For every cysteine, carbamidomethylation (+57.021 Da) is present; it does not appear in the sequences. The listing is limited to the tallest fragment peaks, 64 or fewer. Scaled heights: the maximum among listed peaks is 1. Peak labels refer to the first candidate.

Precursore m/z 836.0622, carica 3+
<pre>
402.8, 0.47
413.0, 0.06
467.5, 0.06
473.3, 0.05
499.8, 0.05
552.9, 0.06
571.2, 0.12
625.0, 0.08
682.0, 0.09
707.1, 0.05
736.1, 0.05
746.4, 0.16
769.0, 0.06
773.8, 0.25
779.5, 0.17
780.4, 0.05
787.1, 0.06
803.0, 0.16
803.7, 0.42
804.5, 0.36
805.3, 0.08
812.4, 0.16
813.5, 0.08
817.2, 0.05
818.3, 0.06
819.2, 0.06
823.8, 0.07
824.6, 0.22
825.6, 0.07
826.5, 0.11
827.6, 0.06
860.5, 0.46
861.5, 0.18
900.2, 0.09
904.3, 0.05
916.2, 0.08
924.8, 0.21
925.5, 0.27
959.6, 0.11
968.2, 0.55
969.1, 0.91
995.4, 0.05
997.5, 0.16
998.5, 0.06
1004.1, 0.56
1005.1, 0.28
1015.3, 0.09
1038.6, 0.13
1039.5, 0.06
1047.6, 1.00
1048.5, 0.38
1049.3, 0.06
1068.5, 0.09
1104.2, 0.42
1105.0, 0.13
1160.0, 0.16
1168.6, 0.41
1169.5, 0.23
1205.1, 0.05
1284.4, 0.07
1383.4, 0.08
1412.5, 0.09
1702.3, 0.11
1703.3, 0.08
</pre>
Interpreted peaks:
- y4, 473.3
- y7, 804.5
- y7^2, 402.8
- y8^2, 467.5
- y11^2, 625.0
- y12^2, 682.0
- y13^2, 746.4
- y14^2, 803.7
- y15^2, 860.5
- y16^2, 924.8
- y17^2, 968.2
- y18^2, 1004.1
- y19^2, 1047.6
- y20^2, 1104.2
- y21^2, 1168.6
- y21^3, 779.5
- y22^3, 803.0
- b6, 571.2
- b10, 1015.3
- y17-18^2, 959.6
- y19-18^2, 1038.6
- b10-18, 997.5
- b17^2 or b9, 900.2
- y21-17^2 or y21-18^2, 1160.0
- y7+i, 805.3
- b10-18+i, 998.5
Leading candidate: VAELSASELDENGEEEPPHLGQR - secure, 99%
Formula: C104H164N30O42; Theoretical neutral mass: 2505.1619 Da; Error: +1.1 ppm; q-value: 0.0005; Source protein: DUF1840 domain-containing protein (DEE74_21525, A0A2P4RH28); Measured neutral mass: 2505.165 Da

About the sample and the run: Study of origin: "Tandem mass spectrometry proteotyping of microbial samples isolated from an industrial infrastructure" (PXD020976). Microbial isolates from water of two industrial radionuclide storage pools were cultured and identified by tandem mass spectrometry proteotyping (phylopeptidomics). Each isolate proteome was analysed to determine its taxonomy, with no experimental comparison between conditions. Proteins were subjected to digestion with trypsin. The mass spectrometer was LTQ Orbitrap. Fragment masses are of low resolution, good to about 0.5 m/z.